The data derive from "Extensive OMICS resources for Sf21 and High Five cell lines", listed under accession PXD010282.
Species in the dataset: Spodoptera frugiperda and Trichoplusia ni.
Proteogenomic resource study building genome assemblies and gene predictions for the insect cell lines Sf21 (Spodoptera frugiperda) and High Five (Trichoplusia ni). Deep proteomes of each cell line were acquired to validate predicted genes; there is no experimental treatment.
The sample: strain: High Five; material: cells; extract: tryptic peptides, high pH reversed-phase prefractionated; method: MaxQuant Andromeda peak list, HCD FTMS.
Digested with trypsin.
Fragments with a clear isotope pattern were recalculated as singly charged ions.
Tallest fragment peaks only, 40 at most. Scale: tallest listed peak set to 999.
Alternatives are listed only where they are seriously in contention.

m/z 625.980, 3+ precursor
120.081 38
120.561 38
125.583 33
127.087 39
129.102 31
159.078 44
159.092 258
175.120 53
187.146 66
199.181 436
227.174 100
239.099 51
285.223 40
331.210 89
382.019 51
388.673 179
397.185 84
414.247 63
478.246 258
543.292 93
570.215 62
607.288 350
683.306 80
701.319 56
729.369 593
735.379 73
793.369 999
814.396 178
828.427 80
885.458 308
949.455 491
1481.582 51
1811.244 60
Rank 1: LISAGEDGALGVWEM[+15.9949]GVR
P(correct): 90%
Modified residues: oxidation on M15
Calculated monoisotopic mass: 1874.9196 Da
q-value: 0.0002
Neutral mass: 1874.918 Da
Stretches of unproven order: S3-A9, G11-V12, G16-V17
Peak annotations: y1 175.120; y3 331.210; y4 478.246; y5 607.288; y6 793.369; y6++ 397.185; y8 949.455; b2 227.174; b9 814.396; y4-CH4SO 414.247; y5-CH4SO 543.292; y6-CH4SO 729.369; y6-NH3++ 388.673; y8-CH4SO 885.458; a2 199.181; internal SA 159.078; Imm-W 159.092